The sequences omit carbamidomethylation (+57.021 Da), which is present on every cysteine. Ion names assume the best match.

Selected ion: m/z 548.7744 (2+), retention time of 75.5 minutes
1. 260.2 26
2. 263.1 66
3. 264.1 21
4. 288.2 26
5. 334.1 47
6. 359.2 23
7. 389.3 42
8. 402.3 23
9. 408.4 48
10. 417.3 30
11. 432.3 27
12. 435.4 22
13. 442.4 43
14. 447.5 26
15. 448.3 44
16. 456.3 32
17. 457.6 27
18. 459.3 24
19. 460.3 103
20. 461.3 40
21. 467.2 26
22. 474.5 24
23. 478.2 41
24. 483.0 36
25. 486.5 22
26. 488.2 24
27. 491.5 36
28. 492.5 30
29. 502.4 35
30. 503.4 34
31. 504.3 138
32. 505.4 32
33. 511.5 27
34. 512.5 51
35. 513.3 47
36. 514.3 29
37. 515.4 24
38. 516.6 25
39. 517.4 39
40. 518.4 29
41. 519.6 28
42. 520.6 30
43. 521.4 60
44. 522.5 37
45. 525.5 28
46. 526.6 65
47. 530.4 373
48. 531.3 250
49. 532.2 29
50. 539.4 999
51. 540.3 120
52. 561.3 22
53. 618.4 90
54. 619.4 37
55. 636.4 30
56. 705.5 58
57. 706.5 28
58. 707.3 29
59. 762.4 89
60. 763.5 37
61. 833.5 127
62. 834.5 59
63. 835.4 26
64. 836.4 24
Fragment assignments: 504.3 y4 | 478.2 b4 | 460.3 b4-H2O | 539.4 prec-H2O++ | 505.4 y4 isotope
Matches:
  FSRSDELSR, tentative
  PFYASENLR, doubtful

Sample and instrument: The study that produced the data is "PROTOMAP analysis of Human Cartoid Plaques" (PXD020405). Taxon: Homo sapiens. Conditions of this sample: material: carotid atherosclerotic plaque tissue; clinical group: carotid atherosclerosis; method: SDS-PAGE in-gel tryptic digest, label-free LC-MS/MS; fraction: gel band 2. Protease used: trypsin. For these spectra the fragmentation method was CID. Fragment masses are of low resolution, good to about 0.5 m/z.